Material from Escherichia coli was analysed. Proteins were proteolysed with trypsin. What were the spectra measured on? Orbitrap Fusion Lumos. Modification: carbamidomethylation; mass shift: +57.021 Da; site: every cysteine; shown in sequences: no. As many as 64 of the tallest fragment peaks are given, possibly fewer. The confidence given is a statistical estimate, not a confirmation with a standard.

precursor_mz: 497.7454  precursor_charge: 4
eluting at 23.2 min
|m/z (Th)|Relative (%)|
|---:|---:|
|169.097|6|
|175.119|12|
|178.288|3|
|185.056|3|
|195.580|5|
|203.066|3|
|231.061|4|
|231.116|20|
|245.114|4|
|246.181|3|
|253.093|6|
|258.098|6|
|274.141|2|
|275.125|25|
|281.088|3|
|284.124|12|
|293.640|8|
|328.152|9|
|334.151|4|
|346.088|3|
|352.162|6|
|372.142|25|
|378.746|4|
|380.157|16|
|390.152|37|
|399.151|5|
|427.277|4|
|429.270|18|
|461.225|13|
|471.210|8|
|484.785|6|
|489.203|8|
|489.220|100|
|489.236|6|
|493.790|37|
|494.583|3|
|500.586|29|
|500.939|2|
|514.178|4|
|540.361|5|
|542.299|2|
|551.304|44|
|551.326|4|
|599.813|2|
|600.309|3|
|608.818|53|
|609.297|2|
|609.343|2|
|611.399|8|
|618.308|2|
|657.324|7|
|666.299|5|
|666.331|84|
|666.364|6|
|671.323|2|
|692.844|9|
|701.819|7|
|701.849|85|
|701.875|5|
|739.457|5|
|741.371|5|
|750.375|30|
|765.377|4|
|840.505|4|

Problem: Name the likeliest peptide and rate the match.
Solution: HHDVPADDDETQALLRR
Confidence: almost certain, 99%

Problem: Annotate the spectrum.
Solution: 169.097 [PA internal], 175.119 [y1], 195.580 [b3(2+)], 203.066 [DD-CO internal], 231.061 [DD internal], 245.114 [b4(2+)], 253.093 [HD internal], 275.125 [b2], 284.124 [PAD internal], 293.640 [b5(2+)], 346.088 [DDD internal], 352.162 [HDV internal], 372.142 [b3-H2O], 378.746 [y6(2+)], 390.152 [b3], 399.151 [PADD internal], 427.277 [y3-NH3], 429.270 [y7(2+)], 461.225 [a4], 471.210 [b4-H2O], 484.785 [y8-H2O(2+)], 489.220 [b4], 493.790 [y8(2+)], 500.586 [y13(3+)], 514.178 [PADDD internal], 540.361 [y4-NH3], 542.299 [y9-H2O(2+)], 551.304 [y9(2+)], 599.813 [y10-H2O(2+)], 600.309 [y10-NH3(2+)], 608.818 [y10(2+)], 611.399 [y5-NH3], 657.324 [y11-H2O(2+)], 666.331 [y11(2+)], 692.844 [y12-H2O(2+)], 701.849 [y12(2+)], 739.457 [y6-NH3], 741.371 [y13-H2O(2+)], 750.375 [y13(2+)], 840.505 [y7-NH3]

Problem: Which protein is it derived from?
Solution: Uncharacterized chaperone protein YegD (yegD, P36928), residues 53 to 69.